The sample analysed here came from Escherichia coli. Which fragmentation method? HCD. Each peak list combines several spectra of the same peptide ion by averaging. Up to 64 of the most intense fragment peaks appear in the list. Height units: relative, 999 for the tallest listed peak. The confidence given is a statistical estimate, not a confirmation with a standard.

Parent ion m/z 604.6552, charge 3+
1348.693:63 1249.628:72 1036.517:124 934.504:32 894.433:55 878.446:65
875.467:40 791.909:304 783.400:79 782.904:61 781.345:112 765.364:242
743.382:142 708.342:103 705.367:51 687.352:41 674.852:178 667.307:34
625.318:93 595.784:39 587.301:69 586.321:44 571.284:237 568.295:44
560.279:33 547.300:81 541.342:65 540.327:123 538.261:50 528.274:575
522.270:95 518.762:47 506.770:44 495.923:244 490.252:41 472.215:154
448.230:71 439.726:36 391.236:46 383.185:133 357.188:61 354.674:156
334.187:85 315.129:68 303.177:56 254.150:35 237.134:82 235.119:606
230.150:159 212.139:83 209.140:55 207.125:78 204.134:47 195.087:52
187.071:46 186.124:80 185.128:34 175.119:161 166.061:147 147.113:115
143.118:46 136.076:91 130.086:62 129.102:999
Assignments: 147.113 y1, 204.134 y2, 357.188 y3, 472.215 y4, 571.284 y5, 708.342 y6, 354.674 y6(2+), 765.364 y7, 383.185 y7(2+), 878.446 y8, 439.726 y8(2+), 490.252 y9(2+), 1036.517 y10, 518.762 y10(2+), 568.295 y11(2+), 1249.628 y12, 625.318 y12(2+), 1348.693 y13, 674.852 y13(2+), 743.382 y14(2+), 495.923 y14(3+), 791.909 y15(2+), 528.274 y15(3+), 230.150 b2, 934.504 b9, 129.102 y1-H2O, 130.086 y1-NH3, 186.124 y2-H2O, 782.904 y15-H2O(2+), 783.400 y15-NH3(2+), 212.139 b2-H2O, 334.187 internal PHV, 448.230 internal PHVN, 547.300 internal PHVNV
Proposed peptides:
1. TKPHVNVGTIGHVDH(ox)GK (prob. 99%)
Modified residues: oxidation on H15 | Chemical formula: C78H126N26O24 | Theoretical neutral mass: 1810.9438 Da | Matched intensity: 67% | Bond coverage: 15 of 16 | Order not shown by the fragments: T1-K2